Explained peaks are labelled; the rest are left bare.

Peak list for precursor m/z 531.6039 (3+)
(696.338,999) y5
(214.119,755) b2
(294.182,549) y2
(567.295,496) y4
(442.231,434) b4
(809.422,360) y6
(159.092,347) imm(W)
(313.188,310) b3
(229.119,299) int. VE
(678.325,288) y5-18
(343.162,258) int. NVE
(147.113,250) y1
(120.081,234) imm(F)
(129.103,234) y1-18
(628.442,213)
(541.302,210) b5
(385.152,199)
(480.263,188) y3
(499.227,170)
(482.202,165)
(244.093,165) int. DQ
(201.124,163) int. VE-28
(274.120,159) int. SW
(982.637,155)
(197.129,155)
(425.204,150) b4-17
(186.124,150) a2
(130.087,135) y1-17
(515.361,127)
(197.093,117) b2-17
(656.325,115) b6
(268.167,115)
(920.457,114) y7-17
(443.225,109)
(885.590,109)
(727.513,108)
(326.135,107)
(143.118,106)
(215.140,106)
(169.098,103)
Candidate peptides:
  VNVEVDQIESWFK	confident
Formula: C73H109N17O23
Calculated monoisotopic mass: 1591.7882 Da
Error: +1.0 ppm
Share of listed intensity explained: 79%
Cleavages seen: 11 of 12
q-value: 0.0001
Neutral mass: 1591.790 Da

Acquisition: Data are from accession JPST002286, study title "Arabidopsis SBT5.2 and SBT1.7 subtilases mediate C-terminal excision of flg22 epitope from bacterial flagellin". Apoplastic fluid or o-chlorophenol-extracted culture medium proteins (or gel pieces) reduced with TCEP, alkylated, Lys-C/trypsin digested, C18 desalted; flagellin digests extracted without trypsin. Nano-LC C18, Q Exactive DDA, HCD top10. Experimental condition: organism: Arabidopsis thaliana; strain: Columbia; material: submerged culture medium; genotype: wild type; medium: B5 liquid medium with 1% sucrose; extract: Lys-C/trypsin digest. The digesting enzyme was trypsin. Fragmentation was carried out by HCD, with Q Exactive as the instrument.